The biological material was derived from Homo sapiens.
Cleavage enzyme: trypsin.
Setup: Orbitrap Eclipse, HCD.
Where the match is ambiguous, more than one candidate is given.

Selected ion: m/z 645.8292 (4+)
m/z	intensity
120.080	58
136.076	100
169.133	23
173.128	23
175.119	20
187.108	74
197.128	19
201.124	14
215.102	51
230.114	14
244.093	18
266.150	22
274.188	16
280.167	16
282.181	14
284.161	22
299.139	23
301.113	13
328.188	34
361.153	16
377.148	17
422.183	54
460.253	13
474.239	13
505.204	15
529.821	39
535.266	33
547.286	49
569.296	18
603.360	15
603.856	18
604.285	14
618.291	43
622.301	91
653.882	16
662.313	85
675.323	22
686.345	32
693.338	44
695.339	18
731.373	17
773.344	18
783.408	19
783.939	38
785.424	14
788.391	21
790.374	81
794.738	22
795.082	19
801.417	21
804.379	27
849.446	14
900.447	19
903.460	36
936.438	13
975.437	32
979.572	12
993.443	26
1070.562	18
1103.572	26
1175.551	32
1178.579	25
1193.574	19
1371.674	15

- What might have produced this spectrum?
  NDFQLIGIQDGYLSLLQDSGEVR
Chance of being right: 0.99

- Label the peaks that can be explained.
  136.076 is imm. Y; 662.313 is y6; 790.374 is y7; 120.080 is imm. F; 547.286 is y5; 618.291 is b5; 903.460 is y8; 1103.572 is y10; 788.391 is b7; 175.119 is y1; 773.344 is y7-NH3; 377.148 is b3; 731.373 is b6; 274.188 is y2; 505.204 is b4; 460.253 is y4; 301.113 is QDG internal

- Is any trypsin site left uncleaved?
  Zero.

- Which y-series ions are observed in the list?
  y1, y2, y4, y5, y6, y7, y8 and y10.